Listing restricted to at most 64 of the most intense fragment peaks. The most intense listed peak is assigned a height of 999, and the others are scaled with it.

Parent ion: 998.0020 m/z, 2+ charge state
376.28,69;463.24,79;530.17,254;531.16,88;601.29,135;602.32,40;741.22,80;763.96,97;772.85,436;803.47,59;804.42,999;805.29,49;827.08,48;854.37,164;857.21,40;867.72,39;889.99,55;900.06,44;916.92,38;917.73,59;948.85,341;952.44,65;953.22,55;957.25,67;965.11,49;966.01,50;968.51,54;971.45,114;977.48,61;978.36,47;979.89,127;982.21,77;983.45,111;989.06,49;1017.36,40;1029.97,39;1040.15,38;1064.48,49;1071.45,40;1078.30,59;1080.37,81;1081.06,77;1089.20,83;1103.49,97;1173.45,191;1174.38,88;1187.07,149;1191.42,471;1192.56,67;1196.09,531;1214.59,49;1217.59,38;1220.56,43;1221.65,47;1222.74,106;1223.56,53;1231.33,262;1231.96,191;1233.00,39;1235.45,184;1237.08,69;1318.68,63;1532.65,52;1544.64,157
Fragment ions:
* 376.28 = y1 +K(+229.16)
* 463.24 = y2 +S
* 804.42 = y5 +PMI
* 1103.49 = y8 +DAI
* 1217.59 = y9 +N
* 1318.68 = y10 +T
* 1544.64 = y12 +PE
* 772.85 = y12^2
* 854.37 = y13^2 +Y
* 889.99 = y14^2 +A
* 1078.30 = b10
* 1191.42 = b11 +I
* 1532.65 = b14 +PMI
* 971.45 = y7-NH3
* 763.96 = y12-H2O^2
* 530.17 = b5-H2O
* 1173.45 = b11-H2O
* 531.16 = b5-H2O iso1
* 805.29 = y5 iso1
* 1192.56 = b11 iso1
Peptide call: DTAYPETNDAIPMISK(+229.16) (confident, 99%)
Modified residues: a TMT 6/10/11-plex tag on K16
Elemental formula: C84[13C]4H140N19[15N]O30S
Share of listed intensity explained: 47%
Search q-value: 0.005
Protein match: Structural maintenance of chromosomes protein 3 (SMC3, Q9UQE7)
Position in protein: 597-612
Protein's organism: Homo sapiens
Order not fixed by the main ion series: D1-T2, P5-E6, D9-A10, P12-I14

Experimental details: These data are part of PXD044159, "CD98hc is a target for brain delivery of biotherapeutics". The sample originates from Homo sapiens. Digested with trypsin. The instrument was Orbitrap Fusion, and the fragmentation method was CID. Low-resolution MS/MS; allow 0.5 m/z on fragment masses.